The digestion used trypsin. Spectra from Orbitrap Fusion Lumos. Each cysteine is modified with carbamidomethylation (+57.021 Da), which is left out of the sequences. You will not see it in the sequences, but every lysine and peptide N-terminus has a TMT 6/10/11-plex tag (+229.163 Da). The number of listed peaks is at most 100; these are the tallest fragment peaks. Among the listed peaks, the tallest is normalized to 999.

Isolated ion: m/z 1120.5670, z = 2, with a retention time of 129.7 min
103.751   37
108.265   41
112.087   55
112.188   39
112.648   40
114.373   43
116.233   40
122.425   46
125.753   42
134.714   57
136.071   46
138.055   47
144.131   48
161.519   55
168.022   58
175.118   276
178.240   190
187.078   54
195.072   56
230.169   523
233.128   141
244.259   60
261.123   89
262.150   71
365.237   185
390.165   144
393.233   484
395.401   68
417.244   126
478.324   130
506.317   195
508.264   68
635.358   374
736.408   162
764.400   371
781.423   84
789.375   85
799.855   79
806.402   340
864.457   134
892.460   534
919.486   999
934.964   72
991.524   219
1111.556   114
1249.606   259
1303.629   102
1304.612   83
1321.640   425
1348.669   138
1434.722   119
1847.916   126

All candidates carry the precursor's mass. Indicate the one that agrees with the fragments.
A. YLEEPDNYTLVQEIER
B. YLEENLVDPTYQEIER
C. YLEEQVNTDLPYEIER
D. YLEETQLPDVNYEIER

Result: C, YLEEQVNTDLPYEIER. Matches (b and y ions) = 7 for A, 9 for B, 14 for C and 7 for D.

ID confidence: very strong, 99%
Fragment matches:
112.087	Imm-R-NH3
175.118	y1
230.169	tag ion
233.128	PY-CO internal
261.123	PY internal
365.237	a1
390.165	PYE internal
393.233	b1
417.244	y3
478.324	a2
506.317	b2
635.358	b3
736.408	a4
764.400	b4
789.375	y6-NH3
806.402	y6
892.460	b5
919.486	y7
991.524	b6
1111.556	p-H2O++
1249.606	y10
1303.629	b9-H2O
1304.612	b9-NH3
1321.640	b9
1348.669	y11
1434.722	b10